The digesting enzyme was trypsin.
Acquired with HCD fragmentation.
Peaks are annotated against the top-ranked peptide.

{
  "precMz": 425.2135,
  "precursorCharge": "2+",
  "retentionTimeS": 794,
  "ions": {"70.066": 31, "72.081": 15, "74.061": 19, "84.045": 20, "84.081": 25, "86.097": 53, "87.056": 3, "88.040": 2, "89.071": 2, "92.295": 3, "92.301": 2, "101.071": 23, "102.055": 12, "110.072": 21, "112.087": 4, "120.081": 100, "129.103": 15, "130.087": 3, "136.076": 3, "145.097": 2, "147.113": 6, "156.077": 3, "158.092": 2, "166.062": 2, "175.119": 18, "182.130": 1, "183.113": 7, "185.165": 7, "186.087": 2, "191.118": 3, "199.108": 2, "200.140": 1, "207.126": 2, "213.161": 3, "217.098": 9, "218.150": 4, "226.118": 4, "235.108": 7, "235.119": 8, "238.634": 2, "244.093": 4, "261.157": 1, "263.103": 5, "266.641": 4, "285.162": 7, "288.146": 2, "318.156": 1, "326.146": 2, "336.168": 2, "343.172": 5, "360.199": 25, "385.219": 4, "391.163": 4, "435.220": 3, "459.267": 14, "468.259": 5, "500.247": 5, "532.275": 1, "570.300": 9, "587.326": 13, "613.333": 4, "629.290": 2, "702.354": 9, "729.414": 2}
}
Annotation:
* 175.12 = y1
* 360.20 = y3
* 459.27 = y4
* 587.33 = y5
* 702.35 = y6
* 263.10 = b2
* 391.16 = b3
* 158.09 = y1-NH3
* 343.17 = y3-NH3
* 570.30 = y5-NH3
* 235.11 = a2
* 72.08 = immonium V
* 84.05 = immonium Q-NH3
* 88.04 = immonium D
* 101.07 = immonium Q
* 112.09 = immonium R-NH3
* 120.08 = immonium F
Peptide: FDQVGQR
Est. probability: 99%
Runners-up: none
Molecular formula: C36H56N12O12
Observed mass: 848.412 Da
Likely co-fragmented peptide: LDRLDEPSSNK, charge 3, m/z 425.22; its peaks: y1 147.11, y2 261.16, b3 385.22, y4 435.22, y5 532.28, b5 613.33